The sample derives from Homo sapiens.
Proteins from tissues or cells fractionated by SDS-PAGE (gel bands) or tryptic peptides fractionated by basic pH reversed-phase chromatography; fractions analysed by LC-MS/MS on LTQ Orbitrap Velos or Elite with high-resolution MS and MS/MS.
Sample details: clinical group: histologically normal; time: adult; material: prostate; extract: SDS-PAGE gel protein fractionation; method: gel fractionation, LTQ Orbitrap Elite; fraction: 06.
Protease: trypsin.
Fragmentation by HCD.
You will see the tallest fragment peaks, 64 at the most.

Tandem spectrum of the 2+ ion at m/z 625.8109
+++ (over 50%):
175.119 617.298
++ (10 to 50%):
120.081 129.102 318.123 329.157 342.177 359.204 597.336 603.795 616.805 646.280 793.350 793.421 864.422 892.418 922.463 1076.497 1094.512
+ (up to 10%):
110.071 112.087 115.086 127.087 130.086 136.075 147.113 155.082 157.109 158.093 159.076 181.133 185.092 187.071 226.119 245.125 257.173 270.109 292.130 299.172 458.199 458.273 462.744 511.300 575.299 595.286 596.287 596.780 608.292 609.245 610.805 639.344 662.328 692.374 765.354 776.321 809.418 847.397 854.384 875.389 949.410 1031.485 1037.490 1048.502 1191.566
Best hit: RGN[Deamidated]ETSFVPSR
ID confidence: 99%
Modifications: deamidation on N3
Chemical formula: C52H83N17O19
Monoisotopic mass: 1249.6051 Da
Error: +1.7 ppm
Share of listed intensity explained: 70%
Protein's organism: Homo sapiens
Fragment assignments: 112.09 is imm(R-NH3); 120.08 is imm(F); 157.11 is y1-H2O; 158.09 is y1-NH3; 175.12 is y1; 185.09 is internal PS; 245.13 is y2-NH3; 329.16 is b3; 342.18 is y3-NH3; 359.20 is y3; 458.20 is b4; 458.27 is y4; 616.81 is prec-H2O 2+; 617.30 is prec-NH3 2+; 646.28 is b6; 692.37 is y6; 765.35 is a7; 776.32 is b7-NH3; 793.35 is b7; 793.42 is y7; 864.42 is a8; 875.39 is b8-NH3; 892.42 is b8; 922.46 is y8; 1037.49 is y9; 1048.50 is a10; 1076.50 is b10; 1094.51 is y10